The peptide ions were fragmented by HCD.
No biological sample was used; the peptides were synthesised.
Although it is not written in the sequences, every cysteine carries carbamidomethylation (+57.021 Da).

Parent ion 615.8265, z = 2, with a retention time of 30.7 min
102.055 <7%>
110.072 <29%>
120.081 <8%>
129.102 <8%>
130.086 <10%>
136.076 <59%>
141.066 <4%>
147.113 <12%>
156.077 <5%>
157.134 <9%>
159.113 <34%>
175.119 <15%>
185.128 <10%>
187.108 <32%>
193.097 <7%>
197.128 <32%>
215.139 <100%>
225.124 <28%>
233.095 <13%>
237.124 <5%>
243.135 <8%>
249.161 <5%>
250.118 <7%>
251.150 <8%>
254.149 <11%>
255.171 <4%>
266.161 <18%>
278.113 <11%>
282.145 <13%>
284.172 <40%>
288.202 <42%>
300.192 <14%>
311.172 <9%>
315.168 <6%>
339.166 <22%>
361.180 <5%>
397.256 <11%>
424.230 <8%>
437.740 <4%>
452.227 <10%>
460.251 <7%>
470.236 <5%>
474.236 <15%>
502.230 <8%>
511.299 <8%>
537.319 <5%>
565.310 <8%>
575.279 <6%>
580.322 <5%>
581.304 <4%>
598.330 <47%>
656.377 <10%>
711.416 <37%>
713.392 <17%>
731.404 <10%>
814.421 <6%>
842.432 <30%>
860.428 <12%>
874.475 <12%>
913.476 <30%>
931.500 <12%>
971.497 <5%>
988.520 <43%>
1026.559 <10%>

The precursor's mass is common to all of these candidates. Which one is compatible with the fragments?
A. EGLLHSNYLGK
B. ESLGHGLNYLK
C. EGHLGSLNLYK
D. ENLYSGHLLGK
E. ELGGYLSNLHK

It's E: ELGGYLSNLHK.

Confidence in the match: 99%
What each peak is: 102.055 is a(1)+ | 110.072 is imm. H | 129.102 is y(1)-H2O+ | 130.086 is y(1)-NH3+ | 136.076 is imm. Y | 147.113 is y(1)+ | 215.139 is a(2)+ | 225.124 is b(2)-H2O+ | 243.135 is b(2)+ | 251.150 is int(LH) | 266.161 is y(2)-H2O+ | 278.113 is int(GGY) | 282.145 is b(3)-H2O+ | 284.172 is y(2)+ | 315.168 is int(LSN) | 339.166 is b(4)-H2O+ | 397.256 is y(3)+ | 437.740 is y(7)++ | 452.227 is int(SNLH) | 502.230 is b(5)-H2O+ | 511.299 is y(4)+ | 580.322 is y(5)-H2O+ | 581.304 is y(5)-NH3+ | 598.330 is y(5)+ | 711.416 is y(6)+ | 874.475 is y(7)+ | 931.500 is y(8)+ | 971.497 is y(9)-NH3+ | 988.520 is y(9)+